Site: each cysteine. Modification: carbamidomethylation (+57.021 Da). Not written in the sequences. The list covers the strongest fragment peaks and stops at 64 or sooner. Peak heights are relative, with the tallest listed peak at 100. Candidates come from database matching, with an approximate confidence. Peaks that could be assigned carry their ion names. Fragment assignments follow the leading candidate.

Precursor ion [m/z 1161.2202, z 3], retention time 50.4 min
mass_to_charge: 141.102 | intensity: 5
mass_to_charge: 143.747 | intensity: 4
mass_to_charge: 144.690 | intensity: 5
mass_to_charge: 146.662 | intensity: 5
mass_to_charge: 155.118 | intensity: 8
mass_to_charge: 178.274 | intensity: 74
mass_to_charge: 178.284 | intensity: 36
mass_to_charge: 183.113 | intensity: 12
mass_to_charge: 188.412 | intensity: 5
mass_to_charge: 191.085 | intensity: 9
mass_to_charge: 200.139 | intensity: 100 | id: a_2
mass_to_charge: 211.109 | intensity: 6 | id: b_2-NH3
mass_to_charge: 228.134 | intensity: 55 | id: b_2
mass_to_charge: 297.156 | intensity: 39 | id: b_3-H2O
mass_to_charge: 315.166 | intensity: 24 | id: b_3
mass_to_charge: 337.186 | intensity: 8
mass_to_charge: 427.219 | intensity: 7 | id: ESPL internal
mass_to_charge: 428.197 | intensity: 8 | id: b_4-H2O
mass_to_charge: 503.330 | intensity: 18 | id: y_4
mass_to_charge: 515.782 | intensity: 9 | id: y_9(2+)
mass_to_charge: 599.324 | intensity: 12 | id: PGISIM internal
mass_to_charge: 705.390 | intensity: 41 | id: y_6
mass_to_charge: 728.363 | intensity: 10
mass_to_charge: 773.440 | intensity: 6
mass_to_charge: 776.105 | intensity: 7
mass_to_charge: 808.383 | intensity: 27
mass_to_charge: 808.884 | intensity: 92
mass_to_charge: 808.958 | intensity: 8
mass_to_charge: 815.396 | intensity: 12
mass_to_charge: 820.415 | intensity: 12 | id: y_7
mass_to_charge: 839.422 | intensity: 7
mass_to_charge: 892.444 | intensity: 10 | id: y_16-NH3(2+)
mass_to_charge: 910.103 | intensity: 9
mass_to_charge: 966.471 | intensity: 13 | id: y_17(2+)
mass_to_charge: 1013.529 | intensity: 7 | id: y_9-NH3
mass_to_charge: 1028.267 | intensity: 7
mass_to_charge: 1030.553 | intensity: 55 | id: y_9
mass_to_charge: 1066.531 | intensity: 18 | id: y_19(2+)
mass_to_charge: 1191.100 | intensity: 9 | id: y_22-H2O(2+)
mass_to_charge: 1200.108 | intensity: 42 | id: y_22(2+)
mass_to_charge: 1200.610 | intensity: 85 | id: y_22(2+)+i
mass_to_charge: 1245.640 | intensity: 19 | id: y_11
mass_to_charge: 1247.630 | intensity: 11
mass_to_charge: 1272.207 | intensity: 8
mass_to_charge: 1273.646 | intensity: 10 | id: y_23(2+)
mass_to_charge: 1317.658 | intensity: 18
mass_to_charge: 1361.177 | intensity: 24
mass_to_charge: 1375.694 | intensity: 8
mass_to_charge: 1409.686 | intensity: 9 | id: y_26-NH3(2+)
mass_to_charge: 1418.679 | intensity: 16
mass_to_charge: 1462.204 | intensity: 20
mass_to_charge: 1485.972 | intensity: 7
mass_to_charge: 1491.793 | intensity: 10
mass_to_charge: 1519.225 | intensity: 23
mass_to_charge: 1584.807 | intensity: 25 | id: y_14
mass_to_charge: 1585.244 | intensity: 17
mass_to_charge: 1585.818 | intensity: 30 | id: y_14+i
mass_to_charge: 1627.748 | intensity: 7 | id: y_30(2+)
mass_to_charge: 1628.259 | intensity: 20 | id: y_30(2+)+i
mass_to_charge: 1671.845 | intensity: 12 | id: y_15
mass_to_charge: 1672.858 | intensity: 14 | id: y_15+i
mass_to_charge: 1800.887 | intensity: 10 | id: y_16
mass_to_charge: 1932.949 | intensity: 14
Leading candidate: NISMNSDSSFPGISIMESPLESQPLDSDRSIK (high, 90%)
PTMs: none
Monoisotopic mass: 3480.6389 Da
Precursor mass error: -0.0 ppm
Observed mass: 3480.639 Da

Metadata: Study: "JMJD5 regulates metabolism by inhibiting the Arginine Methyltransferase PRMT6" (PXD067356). The study covers Homo sapiens and Mus musculus. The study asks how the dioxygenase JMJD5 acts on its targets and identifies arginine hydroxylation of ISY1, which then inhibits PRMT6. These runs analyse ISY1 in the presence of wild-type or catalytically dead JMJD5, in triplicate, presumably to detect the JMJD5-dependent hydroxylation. The sample: genotype: JMJD5 wild type. Protease for the digest: trypsin. These are HCD spectra acquired on Orbitrap Fusion Lumos.